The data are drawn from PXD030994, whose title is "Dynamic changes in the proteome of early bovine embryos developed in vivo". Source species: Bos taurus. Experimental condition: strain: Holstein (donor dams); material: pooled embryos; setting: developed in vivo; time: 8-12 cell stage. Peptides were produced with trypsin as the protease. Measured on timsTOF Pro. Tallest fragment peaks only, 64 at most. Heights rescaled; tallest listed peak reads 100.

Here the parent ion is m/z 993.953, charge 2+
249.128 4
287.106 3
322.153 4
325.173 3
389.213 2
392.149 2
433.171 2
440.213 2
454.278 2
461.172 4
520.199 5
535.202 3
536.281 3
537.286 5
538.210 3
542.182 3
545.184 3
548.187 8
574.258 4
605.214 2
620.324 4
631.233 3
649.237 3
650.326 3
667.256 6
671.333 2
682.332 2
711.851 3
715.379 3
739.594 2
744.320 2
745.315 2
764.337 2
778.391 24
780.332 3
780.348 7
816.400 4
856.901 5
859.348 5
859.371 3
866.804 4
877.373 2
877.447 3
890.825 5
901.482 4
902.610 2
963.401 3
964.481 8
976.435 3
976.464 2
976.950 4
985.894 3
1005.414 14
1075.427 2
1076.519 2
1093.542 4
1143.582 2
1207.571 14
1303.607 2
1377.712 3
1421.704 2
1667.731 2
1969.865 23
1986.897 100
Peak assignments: 322.153 = y2 +M[+15.9949]R, 536.281 = y4 +TI, 650.326 = y5 +N, 778.391 = y6 +Q, 877.447 = y7 +V, 964.481 = y8 +S, 1093.542 = y9 +E, 1207.571 = y10 +N, 1421.704 = y12 +TL, 392.149 = b3 +EFD, 667.256 = b6 +SST, 780.348 = b7 +L, 1076.519 = y9-NH3, 1303.607 = y11-NH3, 461.172 = b4-H2O, 649.237 = b6-H2O, 877.373 = b8-NH3, 1005.414 = b9-H2O, 249.128 = a2, 1986.897 = precursor
Putative peptide: EFDSSTLNESVQNTIM[+15.9949]R, probability 99%
Chemical formula: C81H131N23O33S
Calculated monoisotopic mass: 1985.9000 Da
Intensity explained: 57%
Backbone bonds with an ion: 11 of 16
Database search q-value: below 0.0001
Observed mass: 1985.891 Da
Order taken from the database: E1-D3, T14-I15, M16-R17